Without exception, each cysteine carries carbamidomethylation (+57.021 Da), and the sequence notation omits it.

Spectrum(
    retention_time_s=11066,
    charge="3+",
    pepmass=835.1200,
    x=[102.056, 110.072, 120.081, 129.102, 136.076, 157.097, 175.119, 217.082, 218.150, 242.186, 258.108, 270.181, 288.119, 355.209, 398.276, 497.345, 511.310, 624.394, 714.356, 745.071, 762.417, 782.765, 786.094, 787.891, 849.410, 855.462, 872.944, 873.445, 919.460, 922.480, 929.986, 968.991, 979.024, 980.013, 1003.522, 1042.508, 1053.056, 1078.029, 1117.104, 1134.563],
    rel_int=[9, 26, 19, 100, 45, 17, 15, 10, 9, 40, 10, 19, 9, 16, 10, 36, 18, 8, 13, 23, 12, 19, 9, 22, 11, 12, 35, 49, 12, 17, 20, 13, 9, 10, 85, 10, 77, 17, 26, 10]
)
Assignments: 102.06 is imm(E) | 110.07 is imm(H) | 120.08 is imm(F) | 129.10 is a2 | 136.08 is imm(Y) | 157.10 is b2 | 218.15 is y2 | 242.19 is a3 | 270.18 is b3 | 355.21 is y3 | 398.28 is b4 | 497.35 is b5 | 745.07 is y19^3 | 782.77 is y20^3 | 849.41 is y7 | 873.45 is y15^2 | 929.99 is y16^2 | 1003.52 is y17^2 | 1053.06 is y18^2 | 1117.10 is y19^2
Proposed sequence: GVLKVFLENVIRDAVTYTEHAK isolated at M+1 - 90%
Calculated monoisotopic mass: 2501.3642 Da
Intensity explained: 71%
Bonds covered: 9 of 21
Residues whose order the peaks leave open: G1-V2, E8-V15, T16-E19, A21-K22

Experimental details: Organism: Homo sapiens. Sample details: strain: K562; material: nuclear fraction; extract: total protein; method: nanoLC-MS/MS Q Exactive Plus, data-dependent; fraction: unfractionated. The proteins were cleaved with trypsin. The fragments were produced by HCD.